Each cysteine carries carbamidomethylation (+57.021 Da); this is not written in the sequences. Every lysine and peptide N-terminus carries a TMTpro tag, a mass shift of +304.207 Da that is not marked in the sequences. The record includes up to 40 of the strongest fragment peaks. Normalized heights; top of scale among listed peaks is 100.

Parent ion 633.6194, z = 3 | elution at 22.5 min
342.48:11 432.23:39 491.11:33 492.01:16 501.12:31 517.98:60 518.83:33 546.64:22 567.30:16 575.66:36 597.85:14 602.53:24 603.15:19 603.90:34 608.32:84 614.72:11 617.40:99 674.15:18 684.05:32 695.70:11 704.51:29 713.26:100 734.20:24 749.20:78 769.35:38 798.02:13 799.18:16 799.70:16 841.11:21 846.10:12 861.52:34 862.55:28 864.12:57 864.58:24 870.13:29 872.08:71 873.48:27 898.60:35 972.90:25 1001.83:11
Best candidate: GEEEDHVDHDQER - 99%
PTMs: only the fixed ones
Theoretical neutral mass: 1897.8363 Da
Matched intensity: 45%
Bond coverage: 9 of 12
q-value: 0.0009
Protein match: AP-3 complex subunit delta-1 (Ap3d1, O54774)
Position in protein: 903-915
Taxon: Mus musculus
Neutral mass: 1897.836 Da
Stretches of unproven order: H9-D10, E12-R13
Peak labels:
b8++ 608.32
b4 749.20
y8++ 517.98
b5 864.12
y3 432.23
y12++ 769.35
y9++ or b12+++ 575.66
b2 491.11
y5 684.05
b6++ 501.12
y11++ 704.51
b10++ 734.20
y6 799.18
b11++ 798.02
b5-H2O 846.10
y11-H2O++ 695.70
y5++ 342.48

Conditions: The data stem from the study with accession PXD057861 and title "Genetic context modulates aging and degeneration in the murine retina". The sample derives from Mus musculus. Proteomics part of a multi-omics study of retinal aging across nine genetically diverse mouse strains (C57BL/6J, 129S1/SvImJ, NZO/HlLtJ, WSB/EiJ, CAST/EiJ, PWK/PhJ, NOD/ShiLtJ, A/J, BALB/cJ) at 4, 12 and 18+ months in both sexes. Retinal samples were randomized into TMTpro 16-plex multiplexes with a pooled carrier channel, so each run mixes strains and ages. Half retinas extracted in methanol:acetonitrile:water, protein pellets resolubilized, reduced, alkylated, trypsin digested, C18 cleaned, TMTpro 16-plex labelled with pooled carrier; nanoLC 180 min on Orbitrap Eclipse with FAIMS, SPS MS3 real-time search, positive mode. Conditions of this sample: material: retina; mixed conditions: nine mouse strains at 4, 12 and 18 months, both sexes, plus pooled carrier channel. The peptides result from digestion with trypsin. Fragmentation was carried out by CID, with Orbitrap Eclipse as the instrument. The fragment scans are low resolution (about ±0.5 m/z).